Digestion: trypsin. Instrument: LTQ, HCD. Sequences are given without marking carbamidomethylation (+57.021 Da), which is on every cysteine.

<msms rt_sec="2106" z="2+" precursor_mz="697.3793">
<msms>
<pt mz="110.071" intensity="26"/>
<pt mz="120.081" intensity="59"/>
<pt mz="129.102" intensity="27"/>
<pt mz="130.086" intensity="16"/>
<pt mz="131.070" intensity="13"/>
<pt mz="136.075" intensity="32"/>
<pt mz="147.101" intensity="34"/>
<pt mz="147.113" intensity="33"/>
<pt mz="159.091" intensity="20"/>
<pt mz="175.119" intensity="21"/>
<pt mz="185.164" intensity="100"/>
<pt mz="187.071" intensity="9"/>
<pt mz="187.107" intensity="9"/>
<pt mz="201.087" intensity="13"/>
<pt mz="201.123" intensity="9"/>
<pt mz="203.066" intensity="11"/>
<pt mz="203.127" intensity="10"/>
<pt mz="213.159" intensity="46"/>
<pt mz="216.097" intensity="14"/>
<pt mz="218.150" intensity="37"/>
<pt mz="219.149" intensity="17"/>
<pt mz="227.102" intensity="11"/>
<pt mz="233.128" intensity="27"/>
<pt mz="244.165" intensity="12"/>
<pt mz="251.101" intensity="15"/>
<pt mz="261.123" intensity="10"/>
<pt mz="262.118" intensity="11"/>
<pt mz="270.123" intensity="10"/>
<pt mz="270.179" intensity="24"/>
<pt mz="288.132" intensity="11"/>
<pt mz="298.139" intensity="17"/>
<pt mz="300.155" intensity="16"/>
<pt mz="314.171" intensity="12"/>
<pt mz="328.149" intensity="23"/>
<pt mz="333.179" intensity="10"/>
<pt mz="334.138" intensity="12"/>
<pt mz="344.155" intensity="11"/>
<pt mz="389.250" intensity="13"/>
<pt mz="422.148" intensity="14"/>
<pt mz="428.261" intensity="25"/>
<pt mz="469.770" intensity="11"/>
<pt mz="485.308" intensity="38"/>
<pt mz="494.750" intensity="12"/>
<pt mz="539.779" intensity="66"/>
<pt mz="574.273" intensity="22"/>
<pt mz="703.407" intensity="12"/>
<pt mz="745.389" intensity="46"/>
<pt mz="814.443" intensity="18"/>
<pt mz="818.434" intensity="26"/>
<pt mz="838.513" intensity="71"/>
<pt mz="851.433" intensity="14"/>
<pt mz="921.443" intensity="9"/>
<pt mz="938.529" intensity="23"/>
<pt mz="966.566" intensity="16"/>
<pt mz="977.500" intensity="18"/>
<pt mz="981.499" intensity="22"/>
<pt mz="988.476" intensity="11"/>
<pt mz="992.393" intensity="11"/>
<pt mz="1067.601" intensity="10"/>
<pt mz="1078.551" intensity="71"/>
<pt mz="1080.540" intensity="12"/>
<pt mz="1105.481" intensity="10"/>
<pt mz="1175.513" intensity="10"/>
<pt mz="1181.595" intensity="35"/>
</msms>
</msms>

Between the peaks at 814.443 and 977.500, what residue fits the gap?
Gap of 163.057 observed, consistent with residue mass 163.063 for tyrosine (Y).

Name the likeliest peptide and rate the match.
VIGFYNNTPQLK
Conf.: 99%
Also possible: none found

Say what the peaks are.
ion	m/z
imm(F)	120.081
y1-H2O	129.102
y1-NH3	130.086
imm(Y)	136.075
y1	147.113
a2	185.164
b2	213.159
b3	270.179
y4	485.308
y7	814.443
y8	977.500
y10	1181.595

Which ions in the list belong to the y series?
y1, y4, y7, y8 and y10.

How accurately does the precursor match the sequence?
Computed m/z 697.3774, giving +2.8 ppm error.

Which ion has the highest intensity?
Assignment for m/z 185.164: a2, i.e. the first 2 residues (VI), charge 1+, minus CO.

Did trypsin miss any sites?
No site was missed.